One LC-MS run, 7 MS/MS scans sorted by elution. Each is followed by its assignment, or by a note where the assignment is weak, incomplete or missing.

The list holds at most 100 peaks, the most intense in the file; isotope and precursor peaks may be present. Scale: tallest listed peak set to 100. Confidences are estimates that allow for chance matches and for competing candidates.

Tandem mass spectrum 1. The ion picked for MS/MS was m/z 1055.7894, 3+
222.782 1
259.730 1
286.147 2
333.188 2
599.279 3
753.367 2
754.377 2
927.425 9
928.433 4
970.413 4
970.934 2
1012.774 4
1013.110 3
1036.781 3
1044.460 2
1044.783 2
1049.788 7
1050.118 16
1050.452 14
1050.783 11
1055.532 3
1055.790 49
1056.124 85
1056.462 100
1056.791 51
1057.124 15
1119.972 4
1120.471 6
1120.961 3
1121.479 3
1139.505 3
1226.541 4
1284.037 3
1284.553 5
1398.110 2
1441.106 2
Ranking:
1) ERSPEGPREEEAAGGEEESPDSSPHGEASR 60%
Observed mass: 3164.346 Da
Ions assigned:
  333.188 y3
  927.425 y9
  1139.505 y11
  1226.541 y12
  1284.037 y25^2
  1012.774 y29^3
  286.147 b2
  599.279 b5
  970.413 b18^2
  1119.972 b21^2
  1049.788 precursor-H2O^3
  1050.118 precursor-NH3^3
  1055.790 precursor^3
  928.433 y9 M+1
  1013.110 y29^3 M+1
  1050.452 precursor-NH3^3 M+1
  1050.783 precursor-NH3^3 M+2
  1056.124 precursor^3 M+1
  1056.462 precursor^3 M+2
  1056.791 precursor^3 M+3
  1120.471 b21^2 M+1

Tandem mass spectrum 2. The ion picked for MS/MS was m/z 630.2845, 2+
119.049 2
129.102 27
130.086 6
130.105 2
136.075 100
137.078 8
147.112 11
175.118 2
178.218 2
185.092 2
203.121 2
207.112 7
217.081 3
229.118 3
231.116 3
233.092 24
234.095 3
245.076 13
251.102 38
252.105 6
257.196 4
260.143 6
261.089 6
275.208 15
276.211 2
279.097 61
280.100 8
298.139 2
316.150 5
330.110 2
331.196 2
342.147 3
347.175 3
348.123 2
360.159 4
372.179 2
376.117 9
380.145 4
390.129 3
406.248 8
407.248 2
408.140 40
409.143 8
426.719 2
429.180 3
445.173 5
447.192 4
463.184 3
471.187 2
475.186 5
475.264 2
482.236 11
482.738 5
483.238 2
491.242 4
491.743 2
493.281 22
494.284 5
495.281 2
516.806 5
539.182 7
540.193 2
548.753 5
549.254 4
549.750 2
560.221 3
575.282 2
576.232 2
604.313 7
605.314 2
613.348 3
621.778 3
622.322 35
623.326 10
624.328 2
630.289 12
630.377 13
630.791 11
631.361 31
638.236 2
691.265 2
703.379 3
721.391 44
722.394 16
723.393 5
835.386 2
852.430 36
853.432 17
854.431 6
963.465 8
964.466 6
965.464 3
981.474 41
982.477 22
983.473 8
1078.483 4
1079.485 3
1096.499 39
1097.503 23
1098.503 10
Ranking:
1) YDEMVESMKK 99%
PTMs: none; Elemental formula: C53H86N12O19S2; Calculated mass: 1258.5574 Da; Mass error: -2.3 ppm; Bond coverage: 9 of 9; Protein: 14-3-3 protein epsilon (YWHAE, P62258); Residues: 20-29; Observed mass: 1258.554 Da; Order taken from the database: none
Ions assigned:
  147.112 y1
  275.208 y2
  406.248 y3
  493.281 y4
  622.322 y5
  721.391 y6
  852.430 y7
  426.719 y7^2
  981.474 y8
  491.242 y8^2
  1096.499 y9
  548.753 y9^2
  279.097 b2
  408.140 b3
  539.182 b4
  129.102 y1-H2O
  130.086 y1-NH3
  257.196 y2-H2O
  475.264 y4-H2O
  604.313 y5-H2O
  703.379 y6-H2O
  963.465 y8-H2O
  482.236 y8-H2O^2
  1078.483 y9-H2O
  261.089 b2-H2O
  390.129 b3-H2O
  251.102 a2
  380.145 a3
  621.778 precursor-NH3^2
  630.289 precursor^2
  203.121 int. MV-CO
  217.081 int. ES
  229.118 int. VE
  231.116 int. MV
  245.076 int. DE
  260.143 int. MK
  298.139 int. VES-H2O
  316.150 int. VES
  330.110 int. ESM-H2O
  342.147 int. EMV-H2O
  347.175 int. SMK
  348.123 int. ESM
  360.159 int. EMV
  376.117 int. DEM
  447.192 int. MVES
  475.186 int. DEMV
  136.075 immonium Y
  130.105 y1-H2O M+1
  137.078 immonium Y M+1
  252.105 a2 M+1
  276.211 y2 M+1
  280.100 b2 M+1
  407.248 y3 M+1
  409.143 b3 M+1
  482.738 y8-H2O^2 M+1
  483.238 y8-H2O^2 M+2
  491.743 y8^2 M+1
  494.284 y4 M+1
  549.254 y9^2 M+1
  549.750 y9^2 M+2
  605.314 y5-H2O M+1
  623.326 y5 M+1
  624.328 y5 M+2
  630.791 precursor^2 M+1
  722.394 y6 M+1
  723.393 y6 M+2
  853.432 y7 M+1
  854.431 y7 M+2
  964.466 y8-H2O M+1
  965.464 y8-H2O M+2
  982.477 y8 M+1
  983.473 y8 M+2
  1079.485 y9-H2O M+1
  1097.503 y9 M+1
  1098.503 y9 M+2

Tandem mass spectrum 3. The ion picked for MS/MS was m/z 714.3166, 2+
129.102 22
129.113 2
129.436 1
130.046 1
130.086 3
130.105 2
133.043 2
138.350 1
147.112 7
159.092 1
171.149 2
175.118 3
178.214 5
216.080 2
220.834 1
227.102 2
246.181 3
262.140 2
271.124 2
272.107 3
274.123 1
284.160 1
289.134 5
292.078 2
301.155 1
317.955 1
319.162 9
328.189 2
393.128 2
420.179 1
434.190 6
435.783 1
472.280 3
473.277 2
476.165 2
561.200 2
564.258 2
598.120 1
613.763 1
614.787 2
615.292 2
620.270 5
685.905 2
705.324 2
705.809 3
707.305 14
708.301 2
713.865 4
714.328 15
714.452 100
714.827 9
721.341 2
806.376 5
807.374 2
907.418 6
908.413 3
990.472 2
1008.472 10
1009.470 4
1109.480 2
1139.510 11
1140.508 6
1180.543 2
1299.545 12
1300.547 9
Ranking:
1) KC(cam)MTTVSWDGDK 99%
PTMs: carbamidomethylation on C2; Elemental formula: C59H94N16O21S2; Calculated mass: 1426.6221 Da; Mass error: -2.4 ppm; Bond coverage: 11 of 11; Protein: Retinol-binding protein 1 (RBP1, P09455); Residues: 82-93; Observed mass: 1426.619 Da; Order taken from the database: none
Ions assigned:
  147.112 y1
  262.140 y2
  319.162 y3
  434.190 y4
  620.270 y5
  707.305 y6
  806.376 y7
  907.418 y8
  1008.472 y9
  1139.510 y10
  1299.545 y11
  289.134 b2
  420.179 b3
  721.341 b6
  1109.480 b9
  129.102 y1-H2O
  130.086 y1-NH3
  301.155 y3-H2O
  271.124 b2-H2O
  272.107 b2-NH3
  705.324 precursor-H2O^2
  705.809 precursor-NH3^2
  292.078 int. C(cam)M
  393.128 int. C(cam)MT
  133.043 immonium C(cam)
  159.092 immonium W
  807.374 y7 M+1
  908.413 y8 M+1
  1009.470 y9 M+1
  1140.508 y10 M+1
  1300.547 y11 M+1

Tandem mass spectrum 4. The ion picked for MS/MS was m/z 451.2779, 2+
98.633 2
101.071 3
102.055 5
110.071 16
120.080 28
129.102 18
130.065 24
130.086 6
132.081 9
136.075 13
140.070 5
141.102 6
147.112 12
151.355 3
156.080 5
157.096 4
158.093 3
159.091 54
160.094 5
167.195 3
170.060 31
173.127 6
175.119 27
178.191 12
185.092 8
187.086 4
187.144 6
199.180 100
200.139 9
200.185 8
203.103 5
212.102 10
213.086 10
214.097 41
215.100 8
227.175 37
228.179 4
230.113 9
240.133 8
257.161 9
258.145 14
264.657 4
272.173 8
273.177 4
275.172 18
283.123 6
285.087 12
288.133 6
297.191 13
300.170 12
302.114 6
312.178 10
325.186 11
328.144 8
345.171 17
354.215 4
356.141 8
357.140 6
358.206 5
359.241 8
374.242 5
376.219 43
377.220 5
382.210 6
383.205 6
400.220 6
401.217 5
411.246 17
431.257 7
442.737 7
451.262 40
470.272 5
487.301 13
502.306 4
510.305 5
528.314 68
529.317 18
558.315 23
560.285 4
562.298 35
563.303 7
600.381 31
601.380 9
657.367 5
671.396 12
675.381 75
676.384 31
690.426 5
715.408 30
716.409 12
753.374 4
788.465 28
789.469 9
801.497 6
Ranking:
1) LLLWTQK 99%
PTMs: none; Elemental formula: C44H72N10O10; Calculated mass: 900.5433 Da; Mass error: -2.3 ppm; Bond coverage: 6 of 6; Protein: Microtubule-actin cross-linking factor 1, isoforms 1/2/3/4/5 (MACF1, Q9UPN3); Residues: 200-206; Observed mass: 900.541 Da; Order taken from the database: none
Ions assigned:
  147.112 y1
  275.172 y2
  376.219 y3
  562.298 y4
  675.381 y5
  788.465 y6
  227.175 b2
  129.102 y1-H2O
  130.086 y1-NH3
  257.161 y2-H2O
  258.145 y2-NH3
  358.206 y3-H2O
  657.367 y5-H2O
  199.180 a2
  383.205 int. LWT-H2O
  401.217 int. LWT
  101.071 immonium Q
  159.091 immonium W
  160.094 immonium W M+1
  200.185 a2 M+1
  228.179 b2 M+1
  377.220 y3 M+1
  563.303 y4 M+1
  676.384 y5 M+1
  789.469 y6 M+1

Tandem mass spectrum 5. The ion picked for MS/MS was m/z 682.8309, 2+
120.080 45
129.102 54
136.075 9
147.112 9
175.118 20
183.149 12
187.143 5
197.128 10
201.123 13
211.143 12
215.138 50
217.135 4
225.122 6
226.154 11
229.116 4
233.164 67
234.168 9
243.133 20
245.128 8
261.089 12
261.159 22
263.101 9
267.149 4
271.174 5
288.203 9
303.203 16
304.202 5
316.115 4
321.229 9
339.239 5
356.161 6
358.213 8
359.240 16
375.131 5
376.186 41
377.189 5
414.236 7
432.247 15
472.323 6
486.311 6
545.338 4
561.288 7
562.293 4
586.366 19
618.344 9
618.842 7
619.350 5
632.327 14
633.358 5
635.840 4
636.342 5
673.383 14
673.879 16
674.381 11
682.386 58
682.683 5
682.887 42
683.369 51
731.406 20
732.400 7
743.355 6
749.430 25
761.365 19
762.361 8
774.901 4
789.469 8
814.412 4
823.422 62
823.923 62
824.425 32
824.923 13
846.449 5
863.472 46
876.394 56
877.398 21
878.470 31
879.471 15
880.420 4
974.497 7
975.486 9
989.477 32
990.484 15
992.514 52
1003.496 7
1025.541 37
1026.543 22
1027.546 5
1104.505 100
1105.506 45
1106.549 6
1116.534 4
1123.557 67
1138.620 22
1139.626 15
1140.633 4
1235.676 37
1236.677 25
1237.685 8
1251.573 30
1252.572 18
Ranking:
1) IFDIDEAEEGVK 99%
PTMs: none; Elemental formula: C60H93N13O23; Calculated mass: 1363.6507 Da; Mass error: -2.5 ppm; Bond coverage: 10 of 11; Protein: Eukaryotic translation initiation factor 2 subunit 2 (EIF2S2, P20042); Residues: 88-99; Observed mass: 1363.647 Da; Order taken from the database: G10-V11
Ions assigned:
  147.112 y1
  303.203 y3
  432.247 y4
  561.288 y5
  632.327 y6
  761.365 y7
  876.394 y8
  989.477 y9
  1104.505 y10
  1251.573 y11
  261.159 b2
  376.186 b3
  129.102 y1-H2O
  414.236 y4-H2O
  743.355 y7-H2O
  233.164 a2
  316.115 int. DEA
  120.080 immonium F
  234.168 a2 M+1
  377.189 b3 M+1
  562.293 y5 M+1
  877.398 y8 M+1
  990.484 y9 M+1
  1105.506 y10 M+1
  1252.572 y11 M+1
Probable co-eluting peptide: KPLFFGEGTVLR, charge 2, m/z 682.39; its peaks: y1 175.118, b2 226.154, y2 288.203, b3 339.239, y5 545.338, y6 674.381, y7 731.406, y8 878.470, y9 1025.541, y10 1138.620, y11 1235.676

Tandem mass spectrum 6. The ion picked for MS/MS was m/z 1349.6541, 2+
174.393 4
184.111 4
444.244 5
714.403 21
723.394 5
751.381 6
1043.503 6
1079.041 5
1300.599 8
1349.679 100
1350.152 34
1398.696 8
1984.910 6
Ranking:
1) EKVWAHYEEQPVEEVMPVLEEK 60%
Observed mass: 2697.294 Da
Ions assigned:
  714.403 y6
  1398.696 y12
  751.381 b6
  1043.503 b8
  1300.599 b10
  1984.910 b16
  723.394 a6

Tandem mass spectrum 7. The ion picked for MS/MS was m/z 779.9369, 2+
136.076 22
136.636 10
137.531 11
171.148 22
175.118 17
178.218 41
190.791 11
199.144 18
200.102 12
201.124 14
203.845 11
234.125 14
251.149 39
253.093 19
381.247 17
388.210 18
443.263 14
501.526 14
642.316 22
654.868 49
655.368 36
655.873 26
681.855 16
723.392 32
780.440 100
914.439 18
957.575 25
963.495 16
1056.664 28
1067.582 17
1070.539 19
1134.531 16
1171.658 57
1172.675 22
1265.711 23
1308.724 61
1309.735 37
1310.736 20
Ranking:
1) IHHDVNELLSLLR 90%
PTMs: none; Elemental formula: C69H115N21O20; Calculated mass: 1557.8627 Da; Mass error: -2.2 ppm; Bond coverage: 5 of 12; Protein: Gamma-tubulin complex component 2 (TUBGCP2, Q9BSJ2); Residues: 6-18; Observed mass: 1557.859 Da; Order taken from the database: D4-V5, N6-L12
Ions assigned:
  175.118 y1
  957.575 y8
  1171.658 y10
  1308.724 y11
  654.868 y11^2
  723.392 y12^2
  251.149 b2
  388.210 b3
  201.124 int. LS
  253.093 int. HD
  655.368 y11^2 M+1
  655.873 y11^2 M+2
  1309.735 y11 M+1
  1310.736 y11 M+2

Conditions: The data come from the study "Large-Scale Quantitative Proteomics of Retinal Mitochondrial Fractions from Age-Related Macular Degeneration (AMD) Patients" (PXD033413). Source species: Homo sapiens. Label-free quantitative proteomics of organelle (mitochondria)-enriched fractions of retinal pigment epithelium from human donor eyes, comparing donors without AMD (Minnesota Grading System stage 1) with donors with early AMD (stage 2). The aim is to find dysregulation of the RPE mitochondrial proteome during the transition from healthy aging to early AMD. Experimental condition: material: retinal pigment epithelium, organelle-enriched fraction; clinical group: early AMD (Minnesota Grading System stage 2). Proteolytic enzyme: trypsin. Which instrument? Orbitrap Fusion Lumos.